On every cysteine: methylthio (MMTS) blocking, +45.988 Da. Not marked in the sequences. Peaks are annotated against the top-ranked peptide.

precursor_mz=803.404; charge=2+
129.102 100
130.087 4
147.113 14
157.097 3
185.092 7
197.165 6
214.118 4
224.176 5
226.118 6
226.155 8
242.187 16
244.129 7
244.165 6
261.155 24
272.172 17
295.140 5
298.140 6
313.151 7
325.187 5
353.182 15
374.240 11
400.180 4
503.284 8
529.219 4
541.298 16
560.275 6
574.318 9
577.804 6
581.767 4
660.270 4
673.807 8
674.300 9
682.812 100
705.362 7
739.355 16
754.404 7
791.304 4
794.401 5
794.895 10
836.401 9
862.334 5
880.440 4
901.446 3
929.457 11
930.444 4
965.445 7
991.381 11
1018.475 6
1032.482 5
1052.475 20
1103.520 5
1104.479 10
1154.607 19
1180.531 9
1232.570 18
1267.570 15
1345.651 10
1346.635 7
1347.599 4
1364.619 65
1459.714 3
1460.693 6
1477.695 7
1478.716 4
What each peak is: y12++ 682.81, y1-H2O 129.10, y12 1364.62, y2 261.16, y9 1052.48, b11 1232.57, y13++ 739.36, b2 242.19, y11 1267.57, y1 147.11, y3 374.24, b12 1345.65, p-NH3++ 794.90, y7 836.40, y5 574.32, y12-NH3++ 674.30, y10 1180.53, y4 503.28, y12-H2O++ 673.81, internal PSQ 313.15, y6 705.36, y8 965.45, internal PS 185.09, y2-NH3 244.13, y13 1477.70, internal PSQ-H2O 295.14, b10 1103.52, b2-H2O 224.18, p-H2O++ 794.40, b9 1032.48, internal PSQSEM 660.27, y10-H2O++ 581.77, y12-NH3 1347.60, y1-NH3 130.09, internal PSQS 400.18, internal PS-CO 157.10, b8 901.45
Peptide: KLPSQSEMMAEINK (very high, 99%)
Mods: none; Elemental formula: C67H116N18O23S2; Matched intensity: 73%; Bond coverage: 13 of 13; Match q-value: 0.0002; Source protein: Flavin-containing monooxygenase 5 (Fmo5, Q8K4C0); Location: 398-411; Protein's organism: Rattus norvegicus; Residues whose order the peaks leave open: none

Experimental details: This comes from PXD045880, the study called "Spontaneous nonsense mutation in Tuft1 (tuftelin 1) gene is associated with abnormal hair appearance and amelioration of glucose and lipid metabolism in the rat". The sample comes from Rattus norvegicus. Sample details: strain: BXH6 recombinant inbred; material: liver; genotype: wild type. The digestion used trypsin. MS/MS on Orbitrap Exploris 480, fragmentation by HCD.